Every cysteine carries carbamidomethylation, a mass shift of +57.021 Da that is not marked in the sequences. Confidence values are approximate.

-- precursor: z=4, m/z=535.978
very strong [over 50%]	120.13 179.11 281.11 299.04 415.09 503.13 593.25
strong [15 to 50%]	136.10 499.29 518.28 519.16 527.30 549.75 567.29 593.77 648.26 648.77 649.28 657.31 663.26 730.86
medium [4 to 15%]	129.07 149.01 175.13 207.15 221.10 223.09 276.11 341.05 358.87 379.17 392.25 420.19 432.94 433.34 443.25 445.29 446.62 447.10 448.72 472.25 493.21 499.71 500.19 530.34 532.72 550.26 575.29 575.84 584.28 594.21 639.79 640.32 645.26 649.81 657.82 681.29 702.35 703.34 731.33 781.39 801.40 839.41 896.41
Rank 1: (+43.01)-YGDGGSTFQSTTGHCVHMR 0.75
Measured neutral mass: 2139.883 Da
Matched peaks: 120.13 -> imm(F); 136.10 -> imm(Y); 175.13 -> y1; 179.11 -> a1; 207.15 -> b1; 379.17 -> b3; 420.19 -> y6(2+); 443.25 -> y3; 448.72 -> y7(2+); 493.21 -> b5; 499.29 -> y8(2+); 549.75 -> y9(2+); 584.28 -> y10-H2O(2+); 593.25 -> y10(2+); 657.31 -> y11(2+); 663.26 -> b7-H2O; 681.29 -> b7; 702.35 -> y5; 730.86 -> y12(2+); 781.39 -> y13(2+); 839.41 -> y6; 896.41 -> y7

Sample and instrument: The sample was prepared from Homo sapiens. Enzyme used for proteolysis: trypsin. The mass spectrometer used was Orbitrap Fusion Lumos, with HCD as the fragmentation method. Fragment tolerance: 0.5 m/z.